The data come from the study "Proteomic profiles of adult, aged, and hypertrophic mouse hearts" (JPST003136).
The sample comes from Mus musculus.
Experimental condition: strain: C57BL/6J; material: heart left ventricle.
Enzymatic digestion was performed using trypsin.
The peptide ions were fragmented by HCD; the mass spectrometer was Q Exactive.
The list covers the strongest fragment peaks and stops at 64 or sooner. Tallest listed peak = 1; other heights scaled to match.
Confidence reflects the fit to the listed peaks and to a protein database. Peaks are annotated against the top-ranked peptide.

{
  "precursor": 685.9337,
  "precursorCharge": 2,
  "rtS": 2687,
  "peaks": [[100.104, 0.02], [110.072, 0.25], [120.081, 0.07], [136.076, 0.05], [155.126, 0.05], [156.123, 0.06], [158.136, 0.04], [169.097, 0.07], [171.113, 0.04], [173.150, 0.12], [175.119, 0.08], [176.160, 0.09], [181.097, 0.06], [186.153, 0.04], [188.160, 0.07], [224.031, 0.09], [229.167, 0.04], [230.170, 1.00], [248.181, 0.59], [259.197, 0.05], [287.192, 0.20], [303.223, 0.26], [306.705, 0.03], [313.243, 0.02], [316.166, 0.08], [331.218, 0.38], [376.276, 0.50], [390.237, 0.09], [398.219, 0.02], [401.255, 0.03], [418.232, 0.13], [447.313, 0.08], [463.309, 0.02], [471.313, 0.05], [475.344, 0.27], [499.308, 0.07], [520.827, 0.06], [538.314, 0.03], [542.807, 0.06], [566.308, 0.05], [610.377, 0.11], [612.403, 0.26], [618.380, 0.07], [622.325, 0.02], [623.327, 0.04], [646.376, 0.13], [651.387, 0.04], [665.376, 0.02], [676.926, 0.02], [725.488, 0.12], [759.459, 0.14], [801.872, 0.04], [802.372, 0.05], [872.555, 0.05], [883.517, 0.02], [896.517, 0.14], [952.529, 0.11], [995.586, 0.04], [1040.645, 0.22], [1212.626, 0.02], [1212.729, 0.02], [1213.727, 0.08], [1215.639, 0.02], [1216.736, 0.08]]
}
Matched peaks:
mz,ion
376.276,y1
475.344,y2
612.403,y3
725.488,y4
872.555,y5
1040.645,y7
520.827,y7(2+)
331.218,b1
499.308,b3
646.376,b4
759.459,b5
896.517,b6
995.586,b7
303.223,a1
471.313,a3
618.380,a4
676.926,prec-H2O(2+)
169.097,internal PA
316.166,internal PAF
398.219,internal FLH
566.308,internal PAFLH
665.376,internal PAFLHV
110.072,Imm-H
120.081,Imm-F
230.170,cleaved tag
Possible identities:
- [TMT6plex]-TPAFLHVK[TMT6plex]	0.99
Modifications: a TMT 6/10/11-plex tag on the N-terminus and a TMT 6/10/11-plex tag on K8 | Bonds covered: 6 of 7 | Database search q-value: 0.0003 | Stretches of unproven order: P2-A3